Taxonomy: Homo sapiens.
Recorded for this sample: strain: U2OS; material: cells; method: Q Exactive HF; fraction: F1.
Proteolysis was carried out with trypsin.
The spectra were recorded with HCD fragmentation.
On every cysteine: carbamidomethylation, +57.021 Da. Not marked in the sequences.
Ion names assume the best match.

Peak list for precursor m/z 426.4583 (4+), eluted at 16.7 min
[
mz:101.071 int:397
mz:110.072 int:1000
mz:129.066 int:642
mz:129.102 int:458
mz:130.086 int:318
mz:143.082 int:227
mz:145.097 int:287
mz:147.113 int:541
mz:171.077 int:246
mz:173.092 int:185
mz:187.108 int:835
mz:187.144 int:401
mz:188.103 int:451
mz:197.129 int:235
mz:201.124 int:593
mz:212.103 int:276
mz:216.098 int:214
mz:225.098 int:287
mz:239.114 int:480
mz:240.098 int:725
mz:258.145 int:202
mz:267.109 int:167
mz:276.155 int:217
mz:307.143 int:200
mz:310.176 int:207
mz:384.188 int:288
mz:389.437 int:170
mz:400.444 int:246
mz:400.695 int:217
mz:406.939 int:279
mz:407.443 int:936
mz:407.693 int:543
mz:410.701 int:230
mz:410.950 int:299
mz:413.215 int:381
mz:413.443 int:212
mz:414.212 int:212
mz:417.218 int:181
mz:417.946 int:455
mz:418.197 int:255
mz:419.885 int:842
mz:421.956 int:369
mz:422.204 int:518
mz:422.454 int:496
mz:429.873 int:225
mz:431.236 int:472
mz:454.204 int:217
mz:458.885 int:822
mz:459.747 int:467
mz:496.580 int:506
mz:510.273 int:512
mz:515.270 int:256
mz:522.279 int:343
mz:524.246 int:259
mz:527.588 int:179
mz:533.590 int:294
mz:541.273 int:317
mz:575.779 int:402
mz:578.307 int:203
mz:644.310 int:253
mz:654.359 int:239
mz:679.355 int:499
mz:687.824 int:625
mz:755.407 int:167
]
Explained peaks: 147.11 [y1 +K], 276.16 [y2 +E], 413.22 [y3 +H], 541.27 [y4 +Q], 654.36 [y5 +L], 755.41 [y6 +T], 575.78 [y9++ +HEE], 384.19 [y9+++], 644.31 [y10++ +H], 429.87 [y10+++], 687.82 [y11++ +S], 458.89 [y11+++], 496.58 [y12+++ +L], 216.10 [b2 +NT], 129.10 [y1-H2O], 130.09 [y1-NH3], 258.15 [y2-H2O], 524.25 [y4-NH3], 188.10 [a2], 421.96 [precursor-H2O++++], 422.20 [precursor-NH3++++], 101.07 [imm Q], 110.07 [imm H], 422.45 [precursor-NH3++++ 13C]
Peptide candidates:
1) NTLSHHEETLQHEK 99%
Mods: none; Mass error: -1.7 ppm; Matched intensity: 40%; Cleavages seen: 10 of 13; Taxon: Homo sapiens; Stretches of unproven order: N1-T2, H6-E8